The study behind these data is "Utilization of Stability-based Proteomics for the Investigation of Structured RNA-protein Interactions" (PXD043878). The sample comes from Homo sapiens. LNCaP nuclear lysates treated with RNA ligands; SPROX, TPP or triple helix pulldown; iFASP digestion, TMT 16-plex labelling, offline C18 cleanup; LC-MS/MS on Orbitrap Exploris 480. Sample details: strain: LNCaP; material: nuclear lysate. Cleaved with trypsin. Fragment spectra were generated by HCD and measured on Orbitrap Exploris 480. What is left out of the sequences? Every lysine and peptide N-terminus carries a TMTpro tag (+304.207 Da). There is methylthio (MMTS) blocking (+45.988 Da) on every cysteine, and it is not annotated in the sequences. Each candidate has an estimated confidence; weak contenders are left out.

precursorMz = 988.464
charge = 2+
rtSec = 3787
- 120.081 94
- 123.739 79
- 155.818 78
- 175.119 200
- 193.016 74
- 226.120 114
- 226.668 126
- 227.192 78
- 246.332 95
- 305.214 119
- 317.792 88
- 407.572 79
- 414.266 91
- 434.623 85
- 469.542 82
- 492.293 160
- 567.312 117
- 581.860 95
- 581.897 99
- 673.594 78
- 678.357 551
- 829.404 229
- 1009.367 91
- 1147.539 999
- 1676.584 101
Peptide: FDFDPQEDGELGFR (good)
Modifications: only the fixed ones; Intensity explained: 65%; Precursor neutral mass: 1974.913 Da; Order not shown by the fragments: F1-D2, F3-D4, P5-D8, G9-E10, L11-F13
Ion assignments:
| m/z | ion |
|---|---|
| 1147.54 | y10 |
| 678.36 | y6 |
| 829.40 | b4 |
| 175.12 | y1 |
| 492.29 | y4 |
| 305.21 | intact tag |
| 567.31 | b2 |
| 226.12 | internal PQ |
| 120.08 | imm(F) |